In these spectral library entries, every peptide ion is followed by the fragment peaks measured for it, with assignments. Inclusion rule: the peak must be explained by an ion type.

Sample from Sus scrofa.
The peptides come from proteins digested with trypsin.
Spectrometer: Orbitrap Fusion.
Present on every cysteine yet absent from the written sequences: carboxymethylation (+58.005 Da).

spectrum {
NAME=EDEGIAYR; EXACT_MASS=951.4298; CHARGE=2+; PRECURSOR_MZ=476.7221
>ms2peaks
102.054 <15> a1
136.075 <3> Imm-Y
143.117 <5> internal-GI-CO
158.092 <2> y1-NH3
169.061 <2> internal-EG-H2O
171.112 <1> internal-GI
175.118 <19> y1
187.071 <18> internal-EG
207.113 <2> internal-AY-CO
217.081 <8> a2
227.066 <21> b2-H2O
235.107 <2> internal-AY
242.152 <2> internal-GIA
245.076 <9> b2
282.144 <2> internal-EGI-H2O
300.153 <1> internal-EGI
302.099 <2> internal-DEG
321.157 <3> y2-NH3
338.182 <22> y2
356.109 <7> b3-H2O
392.191 <3> y3-NH3
409.220 <100> y3
413.130 <18> b4-H2O
522.304 <17> y4
526.213 <2> b5-H2O
579.326 <51> y5
690.356 <8> y6-H2O
708.369 <21> y6
823.395 <5> y7
}
Confidence: secure